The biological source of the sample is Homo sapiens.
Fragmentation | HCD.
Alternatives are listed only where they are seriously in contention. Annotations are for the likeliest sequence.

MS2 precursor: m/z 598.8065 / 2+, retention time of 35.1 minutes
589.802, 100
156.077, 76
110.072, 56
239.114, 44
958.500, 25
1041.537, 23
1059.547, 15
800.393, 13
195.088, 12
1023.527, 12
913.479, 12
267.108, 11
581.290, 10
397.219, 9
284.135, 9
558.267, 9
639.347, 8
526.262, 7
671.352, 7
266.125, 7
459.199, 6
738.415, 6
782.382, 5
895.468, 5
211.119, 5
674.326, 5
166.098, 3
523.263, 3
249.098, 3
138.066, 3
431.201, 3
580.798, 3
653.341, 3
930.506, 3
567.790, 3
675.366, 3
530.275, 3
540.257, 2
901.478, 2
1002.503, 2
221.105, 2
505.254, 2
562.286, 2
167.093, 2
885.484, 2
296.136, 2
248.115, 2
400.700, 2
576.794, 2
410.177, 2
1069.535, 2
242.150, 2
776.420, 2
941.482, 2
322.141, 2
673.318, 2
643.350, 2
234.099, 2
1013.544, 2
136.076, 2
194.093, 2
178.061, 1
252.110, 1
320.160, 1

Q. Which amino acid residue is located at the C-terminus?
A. The residue is histidine (H).

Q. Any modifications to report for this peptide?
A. The answer is no.

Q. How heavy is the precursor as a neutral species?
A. The value is 1195.598 Da, the product of (m/z − 1.00728) and 2.

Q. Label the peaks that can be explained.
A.
ion	m/z
y1+	156.077
y2+	284.135
y3+	397.219
y4+	526.262
y5+	639.347
y6+	738.415
y7+	901.478
y8+	958.500
y9+	1059.547
y9++	530.275
b2+	239.114
b3+	296.136
b4+	459.199
b5+	558.267
b6+	671.352
b7+	800.393
b7++	400.700
b8+	913.479
b9+	1041.537
y1-H2O+	138.066
y2-H2O+	266.125
y2-NH3+	267.108
b2-H2O+	221.105
b5-H2O+	540.257
b6-H2O+	653.341
b7-H2O+	782.382
b8-H2O+	895.468
b9-H2O+	1023.527
a2+	211.119
a4+	431.201
a8+	885.484
a9+	1013.544
parent-H2O++	589.802
LQ internal	242.150
GYV internal	320.160
TGY internal	322.141
immonium H	110.072
immonium Y	136.076

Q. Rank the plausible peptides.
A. HTGYVIELQH
Probability correct: 99%

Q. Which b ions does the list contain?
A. b2, b3, b4, b5, b6, b7, b8 and b9.

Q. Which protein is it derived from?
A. Glutamine--tRNA ligase (QARS1, P47897), residues 640 to 649.